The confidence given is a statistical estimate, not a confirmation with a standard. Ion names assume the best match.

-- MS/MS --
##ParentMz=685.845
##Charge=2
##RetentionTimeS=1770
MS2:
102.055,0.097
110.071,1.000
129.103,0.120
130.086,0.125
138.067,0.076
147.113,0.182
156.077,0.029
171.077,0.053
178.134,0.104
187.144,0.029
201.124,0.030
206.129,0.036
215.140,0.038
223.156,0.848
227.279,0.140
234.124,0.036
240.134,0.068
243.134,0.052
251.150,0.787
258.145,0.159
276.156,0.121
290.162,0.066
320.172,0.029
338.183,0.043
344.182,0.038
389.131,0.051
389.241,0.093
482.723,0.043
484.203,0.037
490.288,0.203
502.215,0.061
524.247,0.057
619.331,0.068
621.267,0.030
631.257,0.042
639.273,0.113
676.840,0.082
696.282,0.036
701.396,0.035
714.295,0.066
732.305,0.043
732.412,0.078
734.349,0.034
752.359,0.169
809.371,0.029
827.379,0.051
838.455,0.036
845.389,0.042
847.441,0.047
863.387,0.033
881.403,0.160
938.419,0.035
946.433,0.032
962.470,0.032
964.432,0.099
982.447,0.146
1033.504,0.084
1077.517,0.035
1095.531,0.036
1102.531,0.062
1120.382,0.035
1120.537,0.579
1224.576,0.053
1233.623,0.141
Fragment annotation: {"147.113": "y(1)", "276.156": "y(2)", "389.241": "y(3)", "490.288": "y(4)", "619.331": "y(5)", "732.412": "y(6)", "847.441": "y(7)", "962.470": "y(8)", "1033.504": "y(9)", "1120.537": "y(10)", "1233.623": "y(11)", "251.150": "b(2)", "338.183": "b(3)", "524.247": "b(5)", "639.273": "b(6)", "752.359": "b(7)", "881.403": "b(8)", "982.447": "b(9)", "1095.531": "b(10)", "1224.576": "b(11)", "129.103": "y(1)-H2O", "130.086": "y(1)-NH3", "258.145": "y(2)-H2O", "1102.531": "y(10)-H2O", "320.172": "b(3)-H2O", "621.267": "b(6)-H2O", "734.349": "b(7)-H2O", "863.387": "b(8)-H2O", "964.432": "b(9)-H2O", "482.723": "b(9)-H2O^2", "1077.517": "b(10)-H2O", "223.156": "a(2)", "676.840": "prec-H2O^2", "187.144": "TL-CO internal", "201.124": "LS internal", "215.140": "TL internal", "243.134": "LE internal", "344.182": "LET internal", "389.131": "SADD internal", "102.055": "Imm-E", "110.071": "Imm-H"}
Assignment: HLSADDLETLEK - confident
PTMs: none | Formula: C58H95N15O23 | Calculated monoisotopic mass: 1369.6725 Da | Intensity explained: 84% | Backbone bonds with an ion: 11 of 11 | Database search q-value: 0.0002 | Specificity: one end was not made by the enzyme | Order taken from the database: none

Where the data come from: Protein cleavage by trypsin. Fragmented using HCD.